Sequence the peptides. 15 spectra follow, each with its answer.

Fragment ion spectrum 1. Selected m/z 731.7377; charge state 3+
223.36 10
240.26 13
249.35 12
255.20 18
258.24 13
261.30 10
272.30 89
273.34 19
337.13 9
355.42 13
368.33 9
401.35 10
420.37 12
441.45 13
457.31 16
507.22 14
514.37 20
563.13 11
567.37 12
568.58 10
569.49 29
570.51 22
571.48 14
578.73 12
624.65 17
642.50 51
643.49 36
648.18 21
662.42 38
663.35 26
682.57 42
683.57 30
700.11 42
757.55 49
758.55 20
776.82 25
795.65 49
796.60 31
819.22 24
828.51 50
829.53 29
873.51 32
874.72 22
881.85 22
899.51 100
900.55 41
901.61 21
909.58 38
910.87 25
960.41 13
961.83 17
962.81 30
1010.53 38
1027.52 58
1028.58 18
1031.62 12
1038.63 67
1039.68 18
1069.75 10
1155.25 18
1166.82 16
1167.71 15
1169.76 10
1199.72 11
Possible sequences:
1) IDRLALLNEKQAADQLEPR [99%]
Measured neutral mass: 2192.191 Da
Ion assignments:
m/z 899.51: y8
m/z 272.30: y2
m/z 1038.63: b9
m/z 1027.52: y9
m/z 642.50: y5
m/z 828.51: y7
m/z 757.55: y6
m/z 795.65: b7
m/z 682.57: b6
m/z 700.11: y12 2+
m/z 900.55: y8 isotope
m/z 1010.53: b18 2+
m/z 909.58: b8
m/z 796.60: b7 isotope
m/z 569.49: b5
m/z 829.53: y7 isotope
m/z 776.82: b14 2+
m/z 648.18: b11 2+
m/z 514.37: y4
m/z 758.55: y6 isotope
m/z 1028.58: y9 isotope
m/z 1039.68: b9 isotope
m/z 961.83: b17 2+
m/z 1166.82: b10
m/z 578.73: y10 2+
m/z 401.35: y3
m/z 368.33: b3-NH3

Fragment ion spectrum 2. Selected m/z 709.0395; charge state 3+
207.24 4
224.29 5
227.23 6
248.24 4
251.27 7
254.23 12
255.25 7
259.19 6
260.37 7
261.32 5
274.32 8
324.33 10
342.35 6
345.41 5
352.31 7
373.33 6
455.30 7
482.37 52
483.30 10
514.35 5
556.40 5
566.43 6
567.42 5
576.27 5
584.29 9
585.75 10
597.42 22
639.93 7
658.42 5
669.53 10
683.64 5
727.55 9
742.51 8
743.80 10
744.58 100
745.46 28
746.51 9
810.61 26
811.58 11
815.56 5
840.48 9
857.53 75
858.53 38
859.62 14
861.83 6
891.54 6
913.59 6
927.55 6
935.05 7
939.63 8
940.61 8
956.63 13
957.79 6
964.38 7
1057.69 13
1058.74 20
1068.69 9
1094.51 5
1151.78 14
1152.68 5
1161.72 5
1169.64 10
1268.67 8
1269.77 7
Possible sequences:
1) RPENSLLEETVLFDHAVR [99%]
Source protein: U3 small nucleolar ribonucleoprotein protein MPP10 (MPHOSPH10, A0A8V0ZUM7)
Residues: 359-376
Species: Gallus gallus
Measured neutral mass: 2124.097 Da
Ion assignments:
m/z 744.58: y6
m/z 857.53: y7
m/z 482.37: y4
m/z 858.53: y7 isotope
m/z 745.46: y6 isotope
m/z 810.61: b7
m/z 597.42: y5
m/z 956.63: y8
m/z 1057.69: y9
m/z 254.23: b2
m/z 811.58: b7 isotope
m/z 669.53: a6
m/z 1169.64: b10
m/z 483.30: y4 isotope
m/z 840.48: y7-NH3
m/z 1068.69: b9
m/z 584.29: b5
m/z 939.63: b8 or y8-NH3
m/z 1268.67: b11
m/z 274.32: y2
m/z 1269.77: b11 isotope
m/z 927.55: y16-H2O 2+
m/z 957.79: y8 isotope
m/z 566.43: b5-H2O
m/z 556.40: a5
m/z 658.42: y11 2+
m/z 345.41: y3

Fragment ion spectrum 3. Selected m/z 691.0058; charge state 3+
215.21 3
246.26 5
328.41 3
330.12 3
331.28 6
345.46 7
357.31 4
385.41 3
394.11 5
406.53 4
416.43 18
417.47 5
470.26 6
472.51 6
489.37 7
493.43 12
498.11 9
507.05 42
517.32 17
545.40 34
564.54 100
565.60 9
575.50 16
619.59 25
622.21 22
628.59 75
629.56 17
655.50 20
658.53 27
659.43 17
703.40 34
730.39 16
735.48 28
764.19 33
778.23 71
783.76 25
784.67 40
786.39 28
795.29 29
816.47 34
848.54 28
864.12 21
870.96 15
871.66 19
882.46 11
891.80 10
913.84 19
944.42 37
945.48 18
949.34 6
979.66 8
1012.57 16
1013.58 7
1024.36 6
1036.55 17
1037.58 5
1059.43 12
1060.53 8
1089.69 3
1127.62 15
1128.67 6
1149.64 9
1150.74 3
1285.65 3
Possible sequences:
1) SGWWWLQDPEQLEAVAR [99%]
Source protein: Bromodomain adjacent to zinc finger domain 2A (BAZ2A, A0A8V1A3T5)
Residues: 1365-1381
Species: Gallus gallus
Measured neutral mass: 2069.996 Da
Ion assignments:
m/z 564.54: y10 2+
m/z 628.59: y11 2+
m/z 778.23: y13 2+
m/z 507.05: y9 2+
m/z 944.42: b7
m/z 545.40: y5
m/z 703.40: b5
m/z 816.47: b6
m/z 764.19: b12 2+
m/z 786.39: y7
m/z 658.53: y6
m/z 619.59: y11-H2O 2+
m/z 864.12: b14 2+
m/z 913.84: b15 2+
m/z 945.48: b7 isotope
m/z 416.43: y4
m/z 517.32: b4
m/z 1012.57: y9
m/z 870.96: y14 2+
m/z 1127.62: y10
m/z 1059.43: b8
m/z 1060.53: b8 isotope
m/z 345.46: y3
m/z 1013.58: y9 isotope
m/z 489.37: a4
m/z 949.34: b16 2+
m/z 1128.67: y10 isotope
m/z 331.28: b3
m/z 246.26: y2
m/z 417.47: y4 isotope
m/z 394.11: y7 2+
m/z 328.41: y3-NH3
m/z 330.12: y6 2+
m/z 1285.65: b10

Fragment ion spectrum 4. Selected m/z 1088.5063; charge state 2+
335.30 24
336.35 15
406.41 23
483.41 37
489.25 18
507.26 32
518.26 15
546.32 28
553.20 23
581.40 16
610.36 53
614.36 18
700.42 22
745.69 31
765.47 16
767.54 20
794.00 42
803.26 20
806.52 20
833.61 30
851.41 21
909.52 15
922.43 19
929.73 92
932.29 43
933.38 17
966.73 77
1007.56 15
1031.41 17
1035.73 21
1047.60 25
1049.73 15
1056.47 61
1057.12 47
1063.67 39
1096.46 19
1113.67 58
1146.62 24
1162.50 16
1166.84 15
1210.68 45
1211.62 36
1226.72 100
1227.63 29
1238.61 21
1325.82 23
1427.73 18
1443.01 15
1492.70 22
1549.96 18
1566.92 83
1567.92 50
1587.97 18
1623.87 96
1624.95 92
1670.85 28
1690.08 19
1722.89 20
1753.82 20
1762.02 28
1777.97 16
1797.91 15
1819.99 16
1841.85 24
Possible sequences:
1) [Acetyl]-M[Oxidation]EPHGPGSVLFGC[Carbamidomethyl]ELTASTK [95%]
Source protein: Nucleophosmin/nucleoplasmin 3 (NPM3, A0A8V0ZN24)
Residues: 1-20
Species: Gallus gallus
Measured neutral mass: 2174.998 Da
Ion assignments:
m/z 1226.72: y11
m/z 1623.87: y16
m/z 929.73: y18 2+
m/z 1624.95: y16 isotope
m/z 1566.92: y15
m/z 966.73: y9
m/z 1113.67: y10
m/z 610.36: b5
m/z 1567.92: y15 isotope
m/z 1210.68: b11
m/z 1063.67: b10
m/z 1211.62: b11 isotope
m/z 507.26: y5
m/z 1227.63: y11 isotope
m/z 1841.85: b17
m/z 335.30: y3
m/z 553.20: b4
m/z 406.41: y4
m/z 1325.82: y12
m/z 851.41: b8
m/z 922.43: a9
m/z 1549.96: y15-NH3
m/z 1427.73: b13
m/z 909.52: y8

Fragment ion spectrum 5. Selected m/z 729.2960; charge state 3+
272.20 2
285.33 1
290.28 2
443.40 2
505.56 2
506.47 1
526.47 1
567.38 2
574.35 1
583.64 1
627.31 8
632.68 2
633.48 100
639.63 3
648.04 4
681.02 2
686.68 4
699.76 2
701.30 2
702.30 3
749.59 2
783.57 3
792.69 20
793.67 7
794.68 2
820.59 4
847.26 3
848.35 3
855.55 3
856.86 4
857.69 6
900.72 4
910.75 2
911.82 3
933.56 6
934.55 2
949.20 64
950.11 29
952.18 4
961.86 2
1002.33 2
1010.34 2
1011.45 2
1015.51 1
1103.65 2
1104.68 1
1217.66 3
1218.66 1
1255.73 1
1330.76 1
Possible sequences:
1) EC[Carbamidomethyl]PSEEC[Carbamidomethyl]GAGVFMASHFDR [99%]
Source protein: Ubiquitin-ribosomal protein eS31 fusion protein (RPS27A, P79781)
Residues: 120-138
Species: Gallus gallus
Measured neutral mass: 2184.866 Da
Ion assignments:
m/z 792.69: y14 2+
m/z 856.86: y15 2+
m/z 648.04: y12 2+
m/z 900.72: y16 2+
m/z 1010.34: y8
m/z 1011.45: y8 isotope

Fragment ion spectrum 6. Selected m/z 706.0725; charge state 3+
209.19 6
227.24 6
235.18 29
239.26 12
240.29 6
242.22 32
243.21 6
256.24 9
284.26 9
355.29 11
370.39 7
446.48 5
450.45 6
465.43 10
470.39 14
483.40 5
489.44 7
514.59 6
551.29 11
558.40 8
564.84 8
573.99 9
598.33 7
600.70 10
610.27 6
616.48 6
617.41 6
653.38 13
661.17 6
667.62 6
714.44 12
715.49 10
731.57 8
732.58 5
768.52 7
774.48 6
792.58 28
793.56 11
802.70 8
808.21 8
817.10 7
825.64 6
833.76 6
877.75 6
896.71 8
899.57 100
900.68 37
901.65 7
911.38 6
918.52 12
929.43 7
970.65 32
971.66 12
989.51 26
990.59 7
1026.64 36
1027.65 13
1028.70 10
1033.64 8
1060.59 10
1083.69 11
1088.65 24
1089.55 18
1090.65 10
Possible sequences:
1) [Gln->pyro-Glu]-QPLKTPEQKLAPADTLVGVK [90%]
Source protein: Marker of proliferation Ki-67 (MKI67, A0A8V0XI12)
Residues: 1083-1102
Species: Gallus gallus
Measured neutral mass: 2115.196 Da
Ion assignments:
m/z 899.57: y9
m/z 900.68: y9 isotope
m/z 970.65: y10
m/z 792.58: b15-H2O 2+
m/z 971.66: y10 isotope
m/z 714.44: y7-NH3
m/z 1083.69: y11
m/z 551.29: b5
m/z 573.99: b10 2+
m/z 731.57: y7
m/z 802.70: y8
m/z 1033.64: b9
m/z 616.48: y6
m/z 209.19: b2

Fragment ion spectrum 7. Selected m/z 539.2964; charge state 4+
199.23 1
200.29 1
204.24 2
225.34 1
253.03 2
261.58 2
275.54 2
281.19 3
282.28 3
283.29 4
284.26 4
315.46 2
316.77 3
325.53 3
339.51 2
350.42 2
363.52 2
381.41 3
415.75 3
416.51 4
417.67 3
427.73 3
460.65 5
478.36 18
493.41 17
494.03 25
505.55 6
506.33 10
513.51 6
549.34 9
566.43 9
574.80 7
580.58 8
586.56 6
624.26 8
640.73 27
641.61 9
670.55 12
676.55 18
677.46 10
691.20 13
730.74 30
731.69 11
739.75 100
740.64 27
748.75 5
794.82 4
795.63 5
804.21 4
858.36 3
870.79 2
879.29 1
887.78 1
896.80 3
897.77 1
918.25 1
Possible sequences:
1) KAYWQPTSC[Carbamidomethyl]RPHLLLVGK [90%]
Source protein: ATPase family AAA domain-containing protein 2 (ATAD2, A0A8V0XR41)
Residues: 757-774
Species: Gallus gallus
Measured neutral mass: 2153.156 Da
Ion assignments:
m/z 739.75: y13 2+
m/z 640.73: y11 2+
m/z 493.41: y13 3+
m/z 691.20: y12 2+
m/z 549.34: b4
m/z 580.58: b14 3+

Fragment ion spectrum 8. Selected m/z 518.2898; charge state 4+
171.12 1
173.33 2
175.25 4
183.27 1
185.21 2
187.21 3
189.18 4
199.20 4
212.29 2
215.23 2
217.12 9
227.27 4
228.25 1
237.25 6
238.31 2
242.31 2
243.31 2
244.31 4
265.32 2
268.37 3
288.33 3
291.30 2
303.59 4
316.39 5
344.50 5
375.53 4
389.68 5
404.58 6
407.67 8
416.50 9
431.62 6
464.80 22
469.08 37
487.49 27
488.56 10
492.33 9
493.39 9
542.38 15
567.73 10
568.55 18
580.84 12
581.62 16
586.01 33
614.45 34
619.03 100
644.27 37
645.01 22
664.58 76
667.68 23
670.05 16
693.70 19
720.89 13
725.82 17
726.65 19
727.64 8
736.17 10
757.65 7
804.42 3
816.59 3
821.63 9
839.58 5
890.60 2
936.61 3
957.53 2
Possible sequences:
1) SEVLQKHLSTMESIALKR [99%]
Source protein: Centromere protein I (CENPI, Q8AYS7)
Residues: 76-93
Species: Gallus gallus
Measured neutral mass: 2069.130 Da
Ion assignments:
m/z 619.03: y16 3+ or b11-H2O 2+
m/z 586.01: y15 3+
m/z 487.49: y4
m/z 693.70: y12 2+
m/z 568.55: y10 2+
m/z 488.56: y4 isotope
m/z 736.17: b13 2+
m/z 416.50: y3
m/z 217.12: b2
m/z 821.63: y14 2+
m/z 757.65: y13 2+
m/z 316.39: b3
m/z 199.20: b2-H2O
m/z 189.18: a2
m/z 244.31: y4 2+
m/z 175.25: y1
m/z 816.59: y7
m/z 288.33: a3

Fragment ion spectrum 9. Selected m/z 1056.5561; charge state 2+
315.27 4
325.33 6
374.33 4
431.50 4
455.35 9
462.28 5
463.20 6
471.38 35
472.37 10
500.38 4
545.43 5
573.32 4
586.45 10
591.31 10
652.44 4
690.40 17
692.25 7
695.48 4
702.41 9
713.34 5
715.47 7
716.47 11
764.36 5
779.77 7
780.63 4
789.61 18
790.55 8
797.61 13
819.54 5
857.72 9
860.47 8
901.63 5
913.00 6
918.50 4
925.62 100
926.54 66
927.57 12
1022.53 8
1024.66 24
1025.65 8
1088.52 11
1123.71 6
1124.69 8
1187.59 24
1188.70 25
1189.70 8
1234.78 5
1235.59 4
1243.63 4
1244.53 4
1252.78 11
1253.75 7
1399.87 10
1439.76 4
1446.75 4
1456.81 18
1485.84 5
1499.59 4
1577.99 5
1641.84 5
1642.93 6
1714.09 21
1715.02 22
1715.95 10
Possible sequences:
1) GLVEPC[Carbamidomethyl]GFEVVPIEDPVKK [99%]
Source protein: pre-rRNA 2'-O-ribose RNA methyltransferase FTSJ3 (FTSJ3, Q5ZKM1)
Residues: 628-646
Species: Gallus gallus
Measured neutral mass: 2111.098 Da
Ion assignments:
m/z 925.62: y8
m/z 926.54: y8 isotope
m/z 471.38: y4
m/z 1187.59: b11
m/z 1024.66: y9
m/z 1715.02: y15 isotope
m/z 1714.09: y15
m/z 1456.81: y13
m/z 1252.78: y11
m/z 1088.52: b10
m/z 1399.87: y12
m/z 586.45: y5
m/z 472.37: y4 isotope
m/z 857.72: y15 2+
m/z 860.47: b8
m/z 1025.65: y9 isotope
m/z 715.47: y6
m/z 1253.75: y11 isotope
m/z 913.00: y16-H2O 2+
m/z 1642.93: b15 isotope
m/z 1123.71: y10
m/z 713.34: b7
m/z 1641.84: b15
m/z 1234.78: y11-H2O
m/z 695.48: b7-H2O
m/z 1439.76: y13-NH3
m/z 1235.59: y11-H2O isotope
m/z 374.33: y3

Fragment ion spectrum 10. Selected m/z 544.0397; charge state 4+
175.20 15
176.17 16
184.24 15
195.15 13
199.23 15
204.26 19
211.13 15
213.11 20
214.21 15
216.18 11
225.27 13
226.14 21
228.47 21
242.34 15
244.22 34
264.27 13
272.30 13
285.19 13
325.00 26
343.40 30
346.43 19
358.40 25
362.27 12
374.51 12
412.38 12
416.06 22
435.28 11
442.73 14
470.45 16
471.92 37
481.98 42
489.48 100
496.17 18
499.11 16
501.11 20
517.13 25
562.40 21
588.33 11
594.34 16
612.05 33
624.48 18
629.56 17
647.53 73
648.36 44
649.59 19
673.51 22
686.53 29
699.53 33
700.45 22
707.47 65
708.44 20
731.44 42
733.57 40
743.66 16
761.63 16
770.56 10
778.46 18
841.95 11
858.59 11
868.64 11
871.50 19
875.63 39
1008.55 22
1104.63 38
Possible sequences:
1) RPLQVHHSNQTDLSAWRK [98%]
Source protein: Centromere protein I (CENPI, Q8AYS7)
Residues: 12-29
Species: Gallus gallus
Measured neutral mass: 2172.130 Da
Ion assignments:
m/z 489.48: y3
m/z 647.53: y5
m/z 707.47: b12 2+
m/z 731.44: b6
m/z 481.98: y12 3+
m/z 875.63: y7
m/z 1104.63: y9
m/z 629.56: y5-H2O
m/z 594.34: b5
m/z 184.24: b3 2+
m/z 858.59: y7-NH3
m/z 868.64: b7

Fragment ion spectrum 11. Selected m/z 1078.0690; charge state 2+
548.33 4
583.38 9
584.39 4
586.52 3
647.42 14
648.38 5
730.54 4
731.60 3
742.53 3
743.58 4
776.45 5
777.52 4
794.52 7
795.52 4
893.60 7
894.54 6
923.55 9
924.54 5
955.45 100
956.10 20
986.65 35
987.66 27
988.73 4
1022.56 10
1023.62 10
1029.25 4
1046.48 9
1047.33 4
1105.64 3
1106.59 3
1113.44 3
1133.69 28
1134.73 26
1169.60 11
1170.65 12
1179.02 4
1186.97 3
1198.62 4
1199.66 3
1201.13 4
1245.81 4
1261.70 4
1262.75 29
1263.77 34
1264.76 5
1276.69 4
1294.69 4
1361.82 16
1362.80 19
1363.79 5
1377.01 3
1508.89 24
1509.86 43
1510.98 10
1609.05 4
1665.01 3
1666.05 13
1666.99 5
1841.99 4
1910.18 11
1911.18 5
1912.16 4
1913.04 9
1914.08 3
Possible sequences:
1) VM[Oxidation]PFGVFVEFPFGVTGLAPK [99%]
Source protein: Protein RRP5 homolog (PDCD11, A0A8V0ZNQ3)
Residues: 775-794
Species: Gallus gallus
Measured neutral mass: 2154.123 Da
Ion assignments:
m/z 955.45: y18 2+
m/z 986.65: y10
m/z 1262.75: y12
m/z 1133.69: y11
m/z 987.66: y10 isotope
m/z 1508.89: y14
m/z 1361.82: y13
m/z 647.42: b6
m/z 1169.60: b10
m/z 1022.56: b9
m/z 794.52: b7
m/z 893.60: b8
m/z 776.45: b7-H2O
m/z 648.38: b6 isotope
m/z 548.33: b5
m/z 795.52: b7 isotope
m/z 1245.81: y12-NH3
m/z 586.52: y6
m/z 742.53: y8
m/z 1665.01: y16

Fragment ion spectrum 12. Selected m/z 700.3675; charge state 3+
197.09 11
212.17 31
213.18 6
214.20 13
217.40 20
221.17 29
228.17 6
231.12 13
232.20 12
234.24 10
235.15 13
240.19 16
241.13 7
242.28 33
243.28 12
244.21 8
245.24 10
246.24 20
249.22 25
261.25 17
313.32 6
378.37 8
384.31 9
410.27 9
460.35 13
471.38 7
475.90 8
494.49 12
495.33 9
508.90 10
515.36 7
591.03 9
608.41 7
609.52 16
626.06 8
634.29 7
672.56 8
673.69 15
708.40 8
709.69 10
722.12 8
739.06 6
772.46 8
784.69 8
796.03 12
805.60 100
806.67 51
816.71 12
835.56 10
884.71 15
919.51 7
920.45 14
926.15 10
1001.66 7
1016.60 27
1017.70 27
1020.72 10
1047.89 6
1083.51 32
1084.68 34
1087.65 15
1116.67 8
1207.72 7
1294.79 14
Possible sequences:
1) FTLM[Oxidation]DFLKAPNPVDFLSK [99%]
Source protein: pre-rRNA 2'-O-ribose RNA methyltransferase FTSJ3 (FTSJ3, Q5ZKM1)
Residues: 252-269
Species: Gallus gallus
Measured neutral mass: 2098.081 Da
Ion assignments:
m/z 805.60: y7
m/z 806.67: y7 isotope
m/z 1083.51: b9
m/z 221.17: a2
m/z 1016.60: y9
m/z 249.22: b2
m/z 609.52: y5
m/z 884.71: b7
m/z 1087.65: y10
m/z 1294.79: b11
m/z 231.12: b2-H2O
m/z 460.35: y8 2+
m/z 796.03: y14 2+
m/z 494.49: y4
m/z 508.90: y9 2+
m/z 926.15: y16 2+
m/z 234.24: y2
m/z 591.03: b10 2+
m/z 708.40: y6
m/z 919.51: y8
m/z 608.41: y11 2+

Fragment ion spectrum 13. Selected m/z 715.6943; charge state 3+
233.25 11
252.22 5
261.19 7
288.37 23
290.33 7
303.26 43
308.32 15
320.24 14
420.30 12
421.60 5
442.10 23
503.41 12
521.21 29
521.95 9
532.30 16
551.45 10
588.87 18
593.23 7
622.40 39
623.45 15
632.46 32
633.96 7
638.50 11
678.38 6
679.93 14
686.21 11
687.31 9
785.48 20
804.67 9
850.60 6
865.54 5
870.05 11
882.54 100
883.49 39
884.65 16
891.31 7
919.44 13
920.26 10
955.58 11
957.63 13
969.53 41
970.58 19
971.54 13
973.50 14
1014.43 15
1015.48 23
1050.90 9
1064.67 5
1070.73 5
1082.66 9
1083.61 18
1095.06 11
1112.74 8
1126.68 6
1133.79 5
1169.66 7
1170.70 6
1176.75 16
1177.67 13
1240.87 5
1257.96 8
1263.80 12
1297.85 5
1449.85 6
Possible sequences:
1) GHLSRPEAQSLSPYTTSASR [99%]
Source protein: Metastasis associated 1 family member 2 (MTA2, A0A8V0XCH4)
Residues: 424-443
Species: Gallus gallus
Measured neutral mass: 2144.061 Da
Ion assignments:
m/z 882.54: y8
m/z 969.53: y9
m/z 622.40: y6
m/z 883.49: y8 isotope
m/z 632.46: b12 2+
m/z 521.21: y5
m/z 442.10: y8 2+
m/z 785.48: y7
m/z 970.58: y9 isotope
m/z 588.87: b11 2+
m/z 1176.75: b11
m/z 532.30: b10 2+
m/z 308.32: b3
m/z 623.45: y6 isotope
m/z 919.44: y17 2+
m/z 1177.67: b11 isotope
m/z 420.30: y4
m/z 1263.80: b12
m/z 551.45: b5
m/z 1082.66: y10
m/z 290.33: b3-H2O
m/z 261.19: y5 2+
m/z 1169.66: y11
m/z 1170.70: y11 isotope
m/z 1064.67: y10-H2O
m/z 865.54: y8-NH3
m/z 1297.85: y12

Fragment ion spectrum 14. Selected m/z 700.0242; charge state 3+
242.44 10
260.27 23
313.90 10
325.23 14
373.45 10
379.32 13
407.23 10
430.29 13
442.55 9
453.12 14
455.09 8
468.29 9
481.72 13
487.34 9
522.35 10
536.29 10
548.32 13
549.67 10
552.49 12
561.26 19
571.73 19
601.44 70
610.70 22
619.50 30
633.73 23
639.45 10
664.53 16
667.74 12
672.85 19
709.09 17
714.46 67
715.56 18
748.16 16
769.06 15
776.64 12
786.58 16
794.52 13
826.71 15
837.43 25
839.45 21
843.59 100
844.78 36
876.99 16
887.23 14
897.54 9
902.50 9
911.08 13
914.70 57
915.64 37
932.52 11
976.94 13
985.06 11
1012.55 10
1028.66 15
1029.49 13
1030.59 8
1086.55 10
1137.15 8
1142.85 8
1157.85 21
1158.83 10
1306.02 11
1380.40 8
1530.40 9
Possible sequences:
1) EASHKQIM[Oxidation]ENAEINNIIK [99%]
Measured neutral mass: 2097.051 Da
Ion assignments:
m/z 843.59: y7
m/z 601.44: y5
m/z 714.46: y6
m/z 914.70: y8
m/z 915.64: y8 isotope
m/z 844.78: y7 isotope
m/z 619.50: b11-H2O 2+
m/z 837.43: y14 2+
m/z 260.27: y2
m/z 633.73: y16 3+
m/z 715.56: y6 isotope
m/z 1028.66: y9
m/z 794.52: b7
m/z 911.08: b16-H2O 2+
m/z 985.06: y17 2+
m/z 373.45: y3
m/z 407.23: b4-H2O
m/z 487.34: y4

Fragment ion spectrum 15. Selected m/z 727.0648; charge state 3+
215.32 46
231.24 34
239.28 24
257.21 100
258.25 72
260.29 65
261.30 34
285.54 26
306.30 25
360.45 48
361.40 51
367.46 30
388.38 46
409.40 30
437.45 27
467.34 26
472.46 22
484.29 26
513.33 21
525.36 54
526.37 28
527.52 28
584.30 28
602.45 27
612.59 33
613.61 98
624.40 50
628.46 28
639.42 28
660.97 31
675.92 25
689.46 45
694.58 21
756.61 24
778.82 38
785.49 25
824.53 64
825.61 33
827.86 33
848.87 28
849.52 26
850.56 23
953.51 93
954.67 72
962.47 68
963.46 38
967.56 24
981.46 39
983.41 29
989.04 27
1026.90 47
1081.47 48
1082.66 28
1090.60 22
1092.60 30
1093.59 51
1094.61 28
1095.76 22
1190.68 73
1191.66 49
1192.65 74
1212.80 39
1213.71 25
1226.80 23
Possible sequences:
1) KGQGLKHFAMQELSVHLQK [99%]
Source protein: Marker of proliferation Ki-67 (MKI67, A0A8V0XI12)
Residues: 697-715
Species: Gallus gallus
Measured neutral mass: 2178.173 Da
Ion assignments:
m/z 257.21: y2-H2O
m/z 953.51: y8
m/z 954.67: y8 isotope
m/z 824.53: y7
m/z 525.36: y4
m/z 361.40: y9 3+
m/z 624.40: y5
m/z 1081.47: y9
m/z 388.38: y3
m/z 1212.80: y10
m/z 778.82: b14 2+
m/z 827.86: b15 2+
m/z 825.61: y7 isotope
m/z 612.59: b6
m/z 1082.66: y9 isotope
m/z 848.87: y14 2+
m/z 467.34: b5-NH3
m/z 484.29: b5 or b9 2+
m/z 1213.71: y10 isotope
m/z 967.56: b9
m/z 1226.80: b11

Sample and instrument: Organism(s): Gallus gallus. Peptides were produced with trypsin as the protease. The instrument was LTQ Orbitrap Velos. Low-resolution MS/MS; allow 0.5 m/z on fragment masses.